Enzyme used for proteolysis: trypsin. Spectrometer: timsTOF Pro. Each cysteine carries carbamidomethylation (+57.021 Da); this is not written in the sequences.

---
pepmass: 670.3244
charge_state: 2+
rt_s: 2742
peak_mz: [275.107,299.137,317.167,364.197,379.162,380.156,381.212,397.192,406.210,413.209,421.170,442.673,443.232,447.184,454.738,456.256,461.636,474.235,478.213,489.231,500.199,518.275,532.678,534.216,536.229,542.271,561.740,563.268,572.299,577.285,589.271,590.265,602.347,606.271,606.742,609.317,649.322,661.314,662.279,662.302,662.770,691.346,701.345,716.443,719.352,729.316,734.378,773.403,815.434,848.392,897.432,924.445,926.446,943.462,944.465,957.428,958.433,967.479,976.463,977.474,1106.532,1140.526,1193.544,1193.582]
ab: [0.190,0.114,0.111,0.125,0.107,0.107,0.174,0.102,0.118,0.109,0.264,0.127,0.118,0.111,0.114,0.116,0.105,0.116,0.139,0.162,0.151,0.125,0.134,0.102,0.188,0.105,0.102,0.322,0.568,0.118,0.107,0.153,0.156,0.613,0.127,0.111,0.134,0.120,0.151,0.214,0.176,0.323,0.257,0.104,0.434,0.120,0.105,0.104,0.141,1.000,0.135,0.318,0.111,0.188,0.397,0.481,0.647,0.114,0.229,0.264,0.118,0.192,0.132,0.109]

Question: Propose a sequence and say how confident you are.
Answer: SLYQEIQDDTK
Estimated confidence: 0.98

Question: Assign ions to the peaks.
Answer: y_4 = 478.213 | y_5 = 606.271 | y_6 = 719.352 | y_7 = 848.392 | y_8 = 976.463 | b_6 = 734.378 | b_8 = 977.474 | b_10 = 1193.544 | y_6-H2O = 701.345 | y_8-H2O = 958.433 | y_9-NH3²⁺ = 561.740 | b_4-H2O = 474.235 | precursor-H2O²⁺ = 661.314 | internal YQE = 421.170

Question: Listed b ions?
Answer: b6, b8 and b10.

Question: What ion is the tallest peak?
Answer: m/z 848.392, ion y_7, the last 7 residues (EIQDDTK), charge 1+.